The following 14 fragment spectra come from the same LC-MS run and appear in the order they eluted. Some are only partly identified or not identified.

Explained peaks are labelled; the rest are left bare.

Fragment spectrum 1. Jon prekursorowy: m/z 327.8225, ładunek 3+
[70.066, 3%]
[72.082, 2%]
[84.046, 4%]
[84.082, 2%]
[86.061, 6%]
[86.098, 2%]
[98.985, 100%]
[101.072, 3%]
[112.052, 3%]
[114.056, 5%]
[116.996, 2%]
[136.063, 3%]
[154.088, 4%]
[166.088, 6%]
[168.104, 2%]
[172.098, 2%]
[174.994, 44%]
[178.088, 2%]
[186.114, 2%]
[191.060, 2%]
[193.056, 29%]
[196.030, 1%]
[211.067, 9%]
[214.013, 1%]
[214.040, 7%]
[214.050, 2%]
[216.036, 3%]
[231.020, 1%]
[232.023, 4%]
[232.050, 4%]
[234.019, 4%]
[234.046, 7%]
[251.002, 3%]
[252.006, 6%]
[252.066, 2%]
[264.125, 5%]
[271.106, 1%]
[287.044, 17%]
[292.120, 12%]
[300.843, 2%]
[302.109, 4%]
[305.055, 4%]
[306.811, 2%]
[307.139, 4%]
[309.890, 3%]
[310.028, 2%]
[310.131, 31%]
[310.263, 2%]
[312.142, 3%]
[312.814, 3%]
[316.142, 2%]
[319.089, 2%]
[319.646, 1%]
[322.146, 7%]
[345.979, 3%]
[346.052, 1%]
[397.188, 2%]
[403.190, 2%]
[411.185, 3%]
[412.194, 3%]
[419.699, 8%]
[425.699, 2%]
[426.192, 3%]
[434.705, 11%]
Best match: not identified

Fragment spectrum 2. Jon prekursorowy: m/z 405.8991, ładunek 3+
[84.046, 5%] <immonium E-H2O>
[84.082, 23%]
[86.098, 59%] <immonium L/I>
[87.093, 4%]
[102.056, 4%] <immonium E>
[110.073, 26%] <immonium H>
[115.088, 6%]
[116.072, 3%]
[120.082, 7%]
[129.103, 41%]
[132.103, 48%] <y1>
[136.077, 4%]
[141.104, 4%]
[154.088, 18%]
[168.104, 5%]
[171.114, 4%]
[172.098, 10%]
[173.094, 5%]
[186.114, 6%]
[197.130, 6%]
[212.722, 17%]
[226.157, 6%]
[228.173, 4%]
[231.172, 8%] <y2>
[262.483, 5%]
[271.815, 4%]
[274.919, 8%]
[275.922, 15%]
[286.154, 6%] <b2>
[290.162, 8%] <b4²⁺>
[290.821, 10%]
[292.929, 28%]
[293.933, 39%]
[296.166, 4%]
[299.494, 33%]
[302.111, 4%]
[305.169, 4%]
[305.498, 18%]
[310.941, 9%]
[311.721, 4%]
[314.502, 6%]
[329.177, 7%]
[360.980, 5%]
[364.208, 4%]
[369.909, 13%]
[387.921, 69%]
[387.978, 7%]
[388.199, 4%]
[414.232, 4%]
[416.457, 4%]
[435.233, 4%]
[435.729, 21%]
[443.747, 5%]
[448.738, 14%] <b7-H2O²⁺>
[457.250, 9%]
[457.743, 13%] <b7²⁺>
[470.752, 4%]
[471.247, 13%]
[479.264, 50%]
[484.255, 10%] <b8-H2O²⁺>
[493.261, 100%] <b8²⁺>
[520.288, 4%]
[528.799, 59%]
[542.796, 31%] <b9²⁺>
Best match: REHRPHTAVL (0.80)

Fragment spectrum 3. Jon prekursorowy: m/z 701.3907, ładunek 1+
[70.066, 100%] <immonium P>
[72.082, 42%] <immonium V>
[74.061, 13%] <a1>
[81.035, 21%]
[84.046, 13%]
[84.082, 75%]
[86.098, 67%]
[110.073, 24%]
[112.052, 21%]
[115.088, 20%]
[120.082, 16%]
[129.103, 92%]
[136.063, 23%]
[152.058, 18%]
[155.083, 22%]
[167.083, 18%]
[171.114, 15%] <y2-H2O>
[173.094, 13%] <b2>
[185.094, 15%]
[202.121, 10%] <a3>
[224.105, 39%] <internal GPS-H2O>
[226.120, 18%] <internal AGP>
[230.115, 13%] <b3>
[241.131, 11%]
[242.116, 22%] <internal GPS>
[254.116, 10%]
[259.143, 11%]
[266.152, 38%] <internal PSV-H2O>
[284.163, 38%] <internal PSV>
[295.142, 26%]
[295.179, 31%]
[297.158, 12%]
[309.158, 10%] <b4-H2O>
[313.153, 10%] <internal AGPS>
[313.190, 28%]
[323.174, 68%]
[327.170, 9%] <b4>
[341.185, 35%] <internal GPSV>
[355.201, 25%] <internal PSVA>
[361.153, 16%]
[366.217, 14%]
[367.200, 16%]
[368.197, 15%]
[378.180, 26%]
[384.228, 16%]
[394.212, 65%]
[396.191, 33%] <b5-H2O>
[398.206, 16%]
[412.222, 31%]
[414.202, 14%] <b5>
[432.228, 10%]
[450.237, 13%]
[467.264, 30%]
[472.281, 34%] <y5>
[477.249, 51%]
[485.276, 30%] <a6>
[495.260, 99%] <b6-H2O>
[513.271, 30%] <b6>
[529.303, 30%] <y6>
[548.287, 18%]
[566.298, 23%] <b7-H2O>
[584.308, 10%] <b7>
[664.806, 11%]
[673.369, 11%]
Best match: TAGPSVAV (0.95)
Matched intensity: 43%
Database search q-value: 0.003

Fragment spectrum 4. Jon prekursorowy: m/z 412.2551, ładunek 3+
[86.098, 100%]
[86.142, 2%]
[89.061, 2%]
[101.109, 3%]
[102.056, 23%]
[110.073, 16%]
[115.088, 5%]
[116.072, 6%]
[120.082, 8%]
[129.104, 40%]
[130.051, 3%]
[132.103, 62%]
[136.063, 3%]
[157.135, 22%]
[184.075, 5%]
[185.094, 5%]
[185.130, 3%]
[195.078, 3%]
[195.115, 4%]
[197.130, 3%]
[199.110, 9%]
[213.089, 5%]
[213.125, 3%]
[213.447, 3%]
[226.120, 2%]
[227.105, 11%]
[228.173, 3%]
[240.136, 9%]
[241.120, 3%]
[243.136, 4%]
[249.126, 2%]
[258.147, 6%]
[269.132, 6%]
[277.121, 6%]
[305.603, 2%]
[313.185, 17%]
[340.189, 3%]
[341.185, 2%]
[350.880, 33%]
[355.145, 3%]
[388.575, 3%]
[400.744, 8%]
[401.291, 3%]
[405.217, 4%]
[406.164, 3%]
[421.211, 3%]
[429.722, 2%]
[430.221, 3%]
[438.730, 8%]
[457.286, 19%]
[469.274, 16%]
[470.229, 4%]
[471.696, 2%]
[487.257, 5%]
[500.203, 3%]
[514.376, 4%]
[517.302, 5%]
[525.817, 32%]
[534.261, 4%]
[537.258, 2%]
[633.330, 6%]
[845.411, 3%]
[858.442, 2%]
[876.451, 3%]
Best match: unassigned

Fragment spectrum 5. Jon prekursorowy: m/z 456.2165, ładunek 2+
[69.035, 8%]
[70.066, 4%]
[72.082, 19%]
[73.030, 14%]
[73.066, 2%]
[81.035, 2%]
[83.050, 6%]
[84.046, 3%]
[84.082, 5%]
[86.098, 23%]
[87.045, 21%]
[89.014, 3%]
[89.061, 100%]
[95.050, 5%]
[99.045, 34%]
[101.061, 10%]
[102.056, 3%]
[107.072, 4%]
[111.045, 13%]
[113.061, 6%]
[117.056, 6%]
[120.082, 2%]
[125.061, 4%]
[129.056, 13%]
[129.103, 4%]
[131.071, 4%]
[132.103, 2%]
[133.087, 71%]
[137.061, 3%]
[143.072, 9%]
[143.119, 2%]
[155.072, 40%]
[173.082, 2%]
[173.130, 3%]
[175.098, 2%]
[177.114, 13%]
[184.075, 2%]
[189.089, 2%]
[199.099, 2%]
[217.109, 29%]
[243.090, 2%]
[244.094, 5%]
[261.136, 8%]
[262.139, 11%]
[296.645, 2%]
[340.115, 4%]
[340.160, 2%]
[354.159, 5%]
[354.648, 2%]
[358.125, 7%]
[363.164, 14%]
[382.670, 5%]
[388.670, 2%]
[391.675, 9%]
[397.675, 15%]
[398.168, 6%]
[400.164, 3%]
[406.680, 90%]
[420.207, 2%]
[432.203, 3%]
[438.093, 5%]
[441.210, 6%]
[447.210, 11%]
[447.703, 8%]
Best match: unassigned

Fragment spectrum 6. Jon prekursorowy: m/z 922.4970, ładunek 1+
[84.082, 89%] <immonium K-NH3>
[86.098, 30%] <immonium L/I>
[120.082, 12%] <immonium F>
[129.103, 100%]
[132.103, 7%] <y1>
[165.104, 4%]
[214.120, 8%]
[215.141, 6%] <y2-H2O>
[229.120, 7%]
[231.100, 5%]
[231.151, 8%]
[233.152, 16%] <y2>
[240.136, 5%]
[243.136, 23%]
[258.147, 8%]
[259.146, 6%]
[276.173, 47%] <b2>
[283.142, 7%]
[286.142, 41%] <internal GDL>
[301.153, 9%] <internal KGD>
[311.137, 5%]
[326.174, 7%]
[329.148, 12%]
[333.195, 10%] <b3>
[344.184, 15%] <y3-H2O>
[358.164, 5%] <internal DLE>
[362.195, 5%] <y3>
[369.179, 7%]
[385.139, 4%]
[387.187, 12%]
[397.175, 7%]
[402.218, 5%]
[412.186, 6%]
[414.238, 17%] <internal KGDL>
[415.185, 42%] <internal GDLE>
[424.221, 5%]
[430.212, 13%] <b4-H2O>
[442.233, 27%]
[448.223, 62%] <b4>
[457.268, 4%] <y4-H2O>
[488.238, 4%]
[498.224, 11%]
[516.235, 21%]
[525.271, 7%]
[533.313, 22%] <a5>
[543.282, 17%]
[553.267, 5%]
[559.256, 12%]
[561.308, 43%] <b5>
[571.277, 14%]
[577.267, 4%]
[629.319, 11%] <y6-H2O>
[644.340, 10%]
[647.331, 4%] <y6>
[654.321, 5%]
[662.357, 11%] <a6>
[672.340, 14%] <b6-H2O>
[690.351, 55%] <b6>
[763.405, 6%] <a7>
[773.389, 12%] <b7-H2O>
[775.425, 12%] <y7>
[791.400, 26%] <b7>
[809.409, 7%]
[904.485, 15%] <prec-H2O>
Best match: FKGDLETL (0.99)
Matched intensity: 63%
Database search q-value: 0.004

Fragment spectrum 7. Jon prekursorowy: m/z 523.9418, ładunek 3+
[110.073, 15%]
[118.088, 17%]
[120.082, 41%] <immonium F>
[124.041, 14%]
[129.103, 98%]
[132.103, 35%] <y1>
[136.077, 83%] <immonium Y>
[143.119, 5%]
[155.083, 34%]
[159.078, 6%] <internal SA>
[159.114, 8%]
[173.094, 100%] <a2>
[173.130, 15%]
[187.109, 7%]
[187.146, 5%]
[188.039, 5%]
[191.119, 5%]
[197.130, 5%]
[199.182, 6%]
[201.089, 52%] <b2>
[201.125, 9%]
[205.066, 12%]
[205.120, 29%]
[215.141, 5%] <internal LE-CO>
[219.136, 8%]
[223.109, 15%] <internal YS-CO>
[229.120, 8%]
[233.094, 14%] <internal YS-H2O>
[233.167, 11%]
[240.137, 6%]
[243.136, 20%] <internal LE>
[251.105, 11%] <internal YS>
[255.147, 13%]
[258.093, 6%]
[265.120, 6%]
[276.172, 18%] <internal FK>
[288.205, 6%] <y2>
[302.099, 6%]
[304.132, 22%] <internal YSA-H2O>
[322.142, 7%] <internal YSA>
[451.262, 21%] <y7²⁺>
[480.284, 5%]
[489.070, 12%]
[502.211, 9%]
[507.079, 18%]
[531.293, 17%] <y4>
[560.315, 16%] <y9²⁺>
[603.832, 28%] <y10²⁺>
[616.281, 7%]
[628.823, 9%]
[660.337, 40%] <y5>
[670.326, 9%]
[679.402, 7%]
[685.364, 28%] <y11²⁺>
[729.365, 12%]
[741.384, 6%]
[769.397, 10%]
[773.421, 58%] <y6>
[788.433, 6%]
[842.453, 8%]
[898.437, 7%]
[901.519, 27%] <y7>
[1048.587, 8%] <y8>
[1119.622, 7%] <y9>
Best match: AEYSAFKLENERL (0.99)
Matched intensity: 59%
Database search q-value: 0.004

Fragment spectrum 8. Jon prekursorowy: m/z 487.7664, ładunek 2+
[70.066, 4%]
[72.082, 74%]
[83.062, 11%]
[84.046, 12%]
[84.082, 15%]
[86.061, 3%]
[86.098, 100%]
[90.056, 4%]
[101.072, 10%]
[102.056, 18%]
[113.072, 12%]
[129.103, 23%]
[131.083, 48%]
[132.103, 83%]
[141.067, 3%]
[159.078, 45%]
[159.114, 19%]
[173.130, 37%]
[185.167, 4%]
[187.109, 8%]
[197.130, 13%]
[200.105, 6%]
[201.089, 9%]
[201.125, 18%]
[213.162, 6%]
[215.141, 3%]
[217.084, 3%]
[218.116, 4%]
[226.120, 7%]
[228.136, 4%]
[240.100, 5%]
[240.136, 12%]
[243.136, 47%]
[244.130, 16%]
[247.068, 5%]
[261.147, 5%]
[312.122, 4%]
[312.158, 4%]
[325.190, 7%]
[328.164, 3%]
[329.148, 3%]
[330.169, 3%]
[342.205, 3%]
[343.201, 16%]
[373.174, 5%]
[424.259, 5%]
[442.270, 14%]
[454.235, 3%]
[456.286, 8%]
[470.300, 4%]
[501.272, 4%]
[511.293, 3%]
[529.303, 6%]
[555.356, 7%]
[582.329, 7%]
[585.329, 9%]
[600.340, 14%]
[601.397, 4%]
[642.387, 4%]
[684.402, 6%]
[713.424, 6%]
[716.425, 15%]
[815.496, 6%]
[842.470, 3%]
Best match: not identified

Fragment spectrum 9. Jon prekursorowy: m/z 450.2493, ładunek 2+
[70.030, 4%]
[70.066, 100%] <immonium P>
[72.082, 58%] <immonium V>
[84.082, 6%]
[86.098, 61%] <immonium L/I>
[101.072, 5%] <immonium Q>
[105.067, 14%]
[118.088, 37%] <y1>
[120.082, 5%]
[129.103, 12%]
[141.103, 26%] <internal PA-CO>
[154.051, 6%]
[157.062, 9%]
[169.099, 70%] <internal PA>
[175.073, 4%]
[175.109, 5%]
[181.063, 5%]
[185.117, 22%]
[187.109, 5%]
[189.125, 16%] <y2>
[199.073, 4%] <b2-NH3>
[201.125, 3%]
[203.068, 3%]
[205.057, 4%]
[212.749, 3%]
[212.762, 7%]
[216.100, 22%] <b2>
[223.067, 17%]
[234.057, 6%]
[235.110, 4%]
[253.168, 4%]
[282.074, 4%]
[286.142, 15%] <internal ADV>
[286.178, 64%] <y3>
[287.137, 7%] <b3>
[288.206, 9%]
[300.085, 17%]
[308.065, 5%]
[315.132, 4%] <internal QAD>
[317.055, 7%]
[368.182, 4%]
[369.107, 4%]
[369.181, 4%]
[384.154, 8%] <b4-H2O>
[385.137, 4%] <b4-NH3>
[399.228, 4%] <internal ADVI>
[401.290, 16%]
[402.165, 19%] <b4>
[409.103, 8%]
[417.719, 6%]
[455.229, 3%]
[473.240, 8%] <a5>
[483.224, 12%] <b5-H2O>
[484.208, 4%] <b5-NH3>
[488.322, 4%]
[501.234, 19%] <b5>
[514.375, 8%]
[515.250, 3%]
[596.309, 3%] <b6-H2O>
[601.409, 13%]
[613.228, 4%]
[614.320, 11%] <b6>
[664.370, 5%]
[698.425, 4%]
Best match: SQADVIPAV (0.98)
Matched intensity: 68%
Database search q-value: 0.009

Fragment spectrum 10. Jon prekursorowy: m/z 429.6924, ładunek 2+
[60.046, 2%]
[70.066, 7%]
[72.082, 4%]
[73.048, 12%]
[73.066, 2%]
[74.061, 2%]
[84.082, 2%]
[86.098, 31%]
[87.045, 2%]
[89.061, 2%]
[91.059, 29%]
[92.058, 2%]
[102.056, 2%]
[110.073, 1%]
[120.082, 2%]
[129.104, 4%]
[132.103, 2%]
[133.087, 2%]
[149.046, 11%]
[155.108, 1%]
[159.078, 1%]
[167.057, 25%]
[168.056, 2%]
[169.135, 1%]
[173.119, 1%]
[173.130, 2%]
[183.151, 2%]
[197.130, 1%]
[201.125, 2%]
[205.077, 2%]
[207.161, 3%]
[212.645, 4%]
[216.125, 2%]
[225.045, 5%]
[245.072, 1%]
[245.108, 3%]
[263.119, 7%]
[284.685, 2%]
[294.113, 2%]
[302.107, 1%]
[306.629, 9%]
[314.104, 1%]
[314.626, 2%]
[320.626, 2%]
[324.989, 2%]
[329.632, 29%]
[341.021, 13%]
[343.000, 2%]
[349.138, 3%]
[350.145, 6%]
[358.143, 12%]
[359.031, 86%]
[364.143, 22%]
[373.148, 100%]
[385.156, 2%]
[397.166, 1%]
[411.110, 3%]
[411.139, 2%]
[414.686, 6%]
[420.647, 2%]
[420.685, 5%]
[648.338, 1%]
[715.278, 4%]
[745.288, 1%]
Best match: not identified

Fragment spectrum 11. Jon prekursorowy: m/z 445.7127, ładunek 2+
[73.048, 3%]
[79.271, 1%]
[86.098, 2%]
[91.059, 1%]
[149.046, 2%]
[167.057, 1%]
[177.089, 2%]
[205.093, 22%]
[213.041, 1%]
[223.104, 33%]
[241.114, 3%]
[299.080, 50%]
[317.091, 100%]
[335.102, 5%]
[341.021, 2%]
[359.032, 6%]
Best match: no confident match

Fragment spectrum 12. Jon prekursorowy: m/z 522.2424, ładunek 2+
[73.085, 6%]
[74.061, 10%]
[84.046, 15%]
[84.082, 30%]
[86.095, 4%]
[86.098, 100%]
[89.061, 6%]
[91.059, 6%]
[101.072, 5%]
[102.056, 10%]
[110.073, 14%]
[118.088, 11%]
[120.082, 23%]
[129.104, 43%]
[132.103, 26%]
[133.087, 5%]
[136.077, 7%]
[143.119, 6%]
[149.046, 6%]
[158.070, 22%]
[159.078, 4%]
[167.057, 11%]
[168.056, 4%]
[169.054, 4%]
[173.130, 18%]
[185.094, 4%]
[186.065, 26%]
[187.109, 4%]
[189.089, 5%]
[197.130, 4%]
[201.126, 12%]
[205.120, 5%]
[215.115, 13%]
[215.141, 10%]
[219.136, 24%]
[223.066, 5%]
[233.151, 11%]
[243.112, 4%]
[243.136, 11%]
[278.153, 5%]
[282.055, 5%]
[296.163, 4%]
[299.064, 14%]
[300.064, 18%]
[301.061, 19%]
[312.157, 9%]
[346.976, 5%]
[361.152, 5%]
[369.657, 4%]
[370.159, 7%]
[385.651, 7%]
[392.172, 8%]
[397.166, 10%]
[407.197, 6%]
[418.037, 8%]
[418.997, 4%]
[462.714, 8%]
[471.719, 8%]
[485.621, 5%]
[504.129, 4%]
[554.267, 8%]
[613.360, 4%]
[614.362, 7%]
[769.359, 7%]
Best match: no peptide assigned

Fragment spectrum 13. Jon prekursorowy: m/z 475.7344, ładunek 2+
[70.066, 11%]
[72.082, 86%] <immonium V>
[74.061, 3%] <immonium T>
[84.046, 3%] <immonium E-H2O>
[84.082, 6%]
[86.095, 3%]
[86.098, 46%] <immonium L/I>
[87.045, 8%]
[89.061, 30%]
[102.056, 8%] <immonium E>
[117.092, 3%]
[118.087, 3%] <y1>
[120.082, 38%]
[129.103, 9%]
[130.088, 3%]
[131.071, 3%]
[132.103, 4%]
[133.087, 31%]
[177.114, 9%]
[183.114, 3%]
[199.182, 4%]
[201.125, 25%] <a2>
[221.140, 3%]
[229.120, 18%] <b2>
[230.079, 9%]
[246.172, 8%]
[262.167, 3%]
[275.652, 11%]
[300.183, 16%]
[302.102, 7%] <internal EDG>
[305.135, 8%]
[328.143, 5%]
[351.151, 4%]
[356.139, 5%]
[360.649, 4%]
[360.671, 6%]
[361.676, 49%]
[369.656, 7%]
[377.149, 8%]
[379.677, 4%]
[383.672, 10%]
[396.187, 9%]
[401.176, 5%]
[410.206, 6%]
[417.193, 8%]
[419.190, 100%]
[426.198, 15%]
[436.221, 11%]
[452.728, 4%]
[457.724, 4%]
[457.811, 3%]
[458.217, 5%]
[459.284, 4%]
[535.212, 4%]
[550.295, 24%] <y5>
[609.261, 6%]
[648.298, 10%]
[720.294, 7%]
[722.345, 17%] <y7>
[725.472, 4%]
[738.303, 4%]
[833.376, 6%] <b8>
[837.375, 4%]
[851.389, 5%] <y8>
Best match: VEDGLTAM[Oxidation]V (0.60)

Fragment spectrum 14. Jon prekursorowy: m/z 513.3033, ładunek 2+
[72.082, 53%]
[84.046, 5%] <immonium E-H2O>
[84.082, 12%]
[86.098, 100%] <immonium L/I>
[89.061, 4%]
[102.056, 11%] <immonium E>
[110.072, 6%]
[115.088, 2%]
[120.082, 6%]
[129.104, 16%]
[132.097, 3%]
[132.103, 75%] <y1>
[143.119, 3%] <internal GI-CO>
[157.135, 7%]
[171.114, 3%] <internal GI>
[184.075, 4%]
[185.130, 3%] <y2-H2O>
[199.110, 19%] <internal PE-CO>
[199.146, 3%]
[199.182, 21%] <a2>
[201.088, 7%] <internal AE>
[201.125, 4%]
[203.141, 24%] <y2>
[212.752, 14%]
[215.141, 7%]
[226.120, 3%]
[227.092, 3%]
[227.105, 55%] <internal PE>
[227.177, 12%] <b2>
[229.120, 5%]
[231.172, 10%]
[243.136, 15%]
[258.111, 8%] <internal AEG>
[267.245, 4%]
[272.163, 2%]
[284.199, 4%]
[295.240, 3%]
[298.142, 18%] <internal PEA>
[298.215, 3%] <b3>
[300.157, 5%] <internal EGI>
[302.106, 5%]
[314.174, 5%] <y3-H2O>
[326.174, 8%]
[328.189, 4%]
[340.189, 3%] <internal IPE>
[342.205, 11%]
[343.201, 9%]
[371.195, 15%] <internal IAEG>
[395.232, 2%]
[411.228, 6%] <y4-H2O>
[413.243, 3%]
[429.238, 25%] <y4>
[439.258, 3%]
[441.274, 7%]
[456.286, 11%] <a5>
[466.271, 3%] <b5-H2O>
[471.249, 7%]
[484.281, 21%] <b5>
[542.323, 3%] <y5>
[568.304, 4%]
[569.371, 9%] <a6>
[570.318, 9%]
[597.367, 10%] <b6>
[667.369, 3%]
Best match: IIAEGIPEAL (0.55); or DLAALLPEAL (0.35)

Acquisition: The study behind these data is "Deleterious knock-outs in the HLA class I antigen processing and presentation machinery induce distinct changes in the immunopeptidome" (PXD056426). Organism(s): Homo sapiens. Conditions of this sample: strain: HAP1; material: cultured cells; extract: HLA class I immunopeptides (W6/32 immunoprecipitation). The experiment did not involve protease digestion of the sample. Mass spectrometer Q Exactive HF, fragmentation HCD.